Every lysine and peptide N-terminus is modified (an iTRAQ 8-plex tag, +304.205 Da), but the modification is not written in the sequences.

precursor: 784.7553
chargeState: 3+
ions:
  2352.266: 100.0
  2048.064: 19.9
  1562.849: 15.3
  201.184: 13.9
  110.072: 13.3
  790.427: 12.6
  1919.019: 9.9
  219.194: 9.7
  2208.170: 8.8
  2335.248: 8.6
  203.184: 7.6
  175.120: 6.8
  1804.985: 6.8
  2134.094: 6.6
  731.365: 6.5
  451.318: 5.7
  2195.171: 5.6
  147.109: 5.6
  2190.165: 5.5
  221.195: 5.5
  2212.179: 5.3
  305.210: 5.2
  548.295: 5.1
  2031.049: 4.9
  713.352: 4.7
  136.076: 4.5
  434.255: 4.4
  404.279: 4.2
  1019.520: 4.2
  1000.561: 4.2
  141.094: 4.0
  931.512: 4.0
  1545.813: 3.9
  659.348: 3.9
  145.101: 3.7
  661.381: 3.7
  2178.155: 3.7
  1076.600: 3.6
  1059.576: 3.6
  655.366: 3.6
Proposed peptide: Q[+0.9840]NLEPLFEQYINNLRR [85%]; other [15%]
Mods: deamidation on Q1
Monoisotopic mass: 2351.2540 Da
Mass error: -4.2 ppm
Explained intensity: 55%
Bonds covered: 7 of 15
Neutral mass: 2351.244 Da
Order not fixed by the main ion series: P5-L6, F7-E8, Q9-R15
Marked peaks: Imm-Y = 136.076; y1 = 175.120; b1 = 434.255; b2 = 548.295; y5-NH3 = 655.366; b3 = 661.381; b4 = 790.427; y7-NH3 = 931.512; b6 = 1000.561; y8-NH3 = 1059.576; y8 = 1076.600; y12-NH3 = 1545.813; y12 = 1562.849; y14 = 1804.985; y15 = 1919.019; b15 = 2178.155; prec = 2352.266

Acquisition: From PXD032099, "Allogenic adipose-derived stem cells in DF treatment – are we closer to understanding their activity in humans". The origin of the sample is Homo sapiens. The sample: material: wound scraping; clinical group: neuropathic diabetic foot ulcer. Digestion: trypsin. Spectra were acquired on Q Exactive. Fragment m/z values are singly charged equivalents where a charge could be assigned, and as recorded otherwise.